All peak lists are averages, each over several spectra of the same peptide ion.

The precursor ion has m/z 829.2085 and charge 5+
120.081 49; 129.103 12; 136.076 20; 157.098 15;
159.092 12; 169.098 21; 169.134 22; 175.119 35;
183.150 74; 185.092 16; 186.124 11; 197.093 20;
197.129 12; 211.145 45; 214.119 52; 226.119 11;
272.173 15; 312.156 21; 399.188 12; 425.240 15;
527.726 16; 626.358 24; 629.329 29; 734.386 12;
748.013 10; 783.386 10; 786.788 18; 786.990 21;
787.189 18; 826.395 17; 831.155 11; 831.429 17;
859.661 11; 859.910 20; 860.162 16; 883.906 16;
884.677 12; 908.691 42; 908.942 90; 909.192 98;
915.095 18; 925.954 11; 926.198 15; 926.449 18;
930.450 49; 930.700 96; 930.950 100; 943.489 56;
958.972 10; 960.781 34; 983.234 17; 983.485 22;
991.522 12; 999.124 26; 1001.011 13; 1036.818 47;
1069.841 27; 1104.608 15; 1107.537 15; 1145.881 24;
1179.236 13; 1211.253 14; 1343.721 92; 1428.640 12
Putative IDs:
1. VNPLSPVDLVIDHSVTVDRFGDDEAFEENVRLEMER (prob. 0.90)
Mods: none
Matched intensity: 26%
Cleavages seen: 13 of 35
From protein: Aconitate hydratase A (acnA, P25516)
Ion assignments:
214.12  b2
120.08  imm F
1036.82  y26+++
175.12  y1
960.78  y24+++
1069.84  y27+++
999.12  y25+++
1145.88  y29+++
312.16  internal-PVD
197.09  b2-NH3
915.10  y23+++
826.40  y13++
883.91  y14++
425.24  internal-PVDL
1107.54  y28+++
1211.25  y31+++
399.19  internal-SPVD
186.12  a2
748.01  y18+++

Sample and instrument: The biological source of the sample is Escherichia coli. Peptides were fragmented with HCD.